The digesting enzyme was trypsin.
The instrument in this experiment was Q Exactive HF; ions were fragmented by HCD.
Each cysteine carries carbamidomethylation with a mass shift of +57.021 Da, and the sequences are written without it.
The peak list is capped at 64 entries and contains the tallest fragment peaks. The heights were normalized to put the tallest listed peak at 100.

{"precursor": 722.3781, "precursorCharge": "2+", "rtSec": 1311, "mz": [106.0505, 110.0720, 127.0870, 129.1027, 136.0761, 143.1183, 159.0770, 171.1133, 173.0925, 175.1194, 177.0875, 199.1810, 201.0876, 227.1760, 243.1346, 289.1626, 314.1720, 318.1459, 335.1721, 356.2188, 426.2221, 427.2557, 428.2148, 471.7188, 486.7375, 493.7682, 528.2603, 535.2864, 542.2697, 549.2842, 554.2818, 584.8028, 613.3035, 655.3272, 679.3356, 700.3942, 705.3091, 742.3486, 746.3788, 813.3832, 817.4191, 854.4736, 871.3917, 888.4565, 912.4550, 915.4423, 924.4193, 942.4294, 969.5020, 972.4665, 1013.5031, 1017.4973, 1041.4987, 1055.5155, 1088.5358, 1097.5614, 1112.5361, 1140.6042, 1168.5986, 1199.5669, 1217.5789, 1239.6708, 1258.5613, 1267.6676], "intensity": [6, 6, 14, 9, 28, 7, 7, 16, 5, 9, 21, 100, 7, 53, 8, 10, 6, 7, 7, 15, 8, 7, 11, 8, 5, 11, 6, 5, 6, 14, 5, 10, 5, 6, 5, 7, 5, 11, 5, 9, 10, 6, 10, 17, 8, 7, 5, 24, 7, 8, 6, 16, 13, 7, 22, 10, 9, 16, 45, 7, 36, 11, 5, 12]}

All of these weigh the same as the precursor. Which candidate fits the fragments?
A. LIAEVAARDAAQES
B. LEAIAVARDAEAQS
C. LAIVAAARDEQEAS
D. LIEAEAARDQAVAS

Answer: D (LIEAEAARDQAVAS).

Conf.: 0.99
Marked peaks: y1+ = 106.0505, int. AV-CO = 143.1183, y2-H2O+ = 159.0770, int. AV = 171.1133, int. EA-CO = 173.0925, y2+ = 177.0875, a2+ = 199.1810, int. EA = 201.0876, b2+ = 227.1760, int. IE = 243.1346, int. IEA = 314.1720, b3+ = 356.2188, b4+ = 427.2557, b10++ = 549.2842, b11++ = 584.8028, y7+ = 746.3788, y8+ = 817.4191, b8+ = 854.4736, y9+ = 888.4565, b9+ = 969.5020, y10+ = 1017.4973, y11+ = 1088.5358, b10+ = 1097.5614, a11+ = 1140.6042, b11+ = 1168.5986, y12-H2O+ = 1199.5669, y12+ = 1217.5789, a12+ = 1239.6708, b12+ = 1267.6676